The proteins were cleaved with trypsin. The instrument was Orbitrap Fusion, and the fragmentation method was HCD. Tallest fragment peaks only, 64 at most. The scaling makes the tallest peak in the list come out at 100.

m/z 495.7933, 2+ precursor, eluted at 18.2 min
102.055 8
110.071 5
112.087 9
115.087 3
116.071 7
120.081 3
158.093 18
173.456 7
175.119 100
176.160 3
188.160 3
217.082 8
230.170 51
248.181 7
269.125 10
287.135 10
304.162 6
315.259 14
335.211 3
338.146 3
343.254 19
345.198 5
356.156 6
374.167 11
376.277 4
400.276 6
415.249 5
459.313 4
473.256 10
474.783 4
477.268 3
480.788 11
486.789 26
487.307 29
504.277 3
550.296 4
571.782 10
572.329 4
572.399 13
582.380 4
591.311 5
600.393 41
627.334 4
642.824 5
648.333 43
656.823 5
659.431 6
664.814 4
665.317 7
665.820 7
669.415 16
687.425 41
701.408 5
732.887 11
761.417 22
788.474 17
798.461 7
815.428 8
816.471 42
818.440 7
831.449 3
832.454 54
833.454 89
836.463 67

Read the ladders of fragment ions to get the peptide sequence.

The precursor sits at m/z 495.7933 with charge 2+, so the neutral mass is 989.572 Da.

We read the y series from the C-terminus, starting from water plus a proton (19.018):
y1 175.119: +156.101 = R
y2 304.162: +129.043 = E
y4 504.277: +200.115 = a gap that may be L/I + S, or T + V (this step gives no order)
y5 591.311: +87.034 = S
y6 648.333: +57.022 = G
Last y ion to MH+: 342.25 = L/I with the terminal +229.16

b series (read from the N-terminus; start 1.007, a proton):
b1 343.254: +342.247 = L/I with the terminal +229.16
b2 400.276: +57.022 = G
b3 487.307: +87.031 = S
b4 600.393: +113.086 = L/I
b5 687.425: +87.032 = S
b6 816.471: +129.046 = E
How far from the last b ion to MH+ minus water? 156.10 = R

The spectrum is assigned to (+229.16)-LGSLSER, calculated mass 989.571 Da. The ladders do not distinguish L from I.

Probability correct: 99%
Fragment ions: 102.06 [E immonium], 112.09 [R-NH3 immonium], 158.09 [y1-NH3], 175.12 [y1], 217.08 [int. SE], 230.17 [whole tag], 287.14 [y2-NH3], 304.16 [y2], 315.26 [a1], 343.25 [b1], 374.17 [y3-NH3], 400.28 [b2], 459.31 [a3], 486.79 [p-H2O++], 487.31 [b3], 504.28 [y4], 572.40 [a4], 582.38 [b4-H2O], 591.31 [y5], 600.39 [b4], 648.33 [y6], 659.43 [a5], 669.42 [b5-H2O], 687.43 [b5], 788.47 [a6], 798.46 [b6-H2O], 816.47 [b6]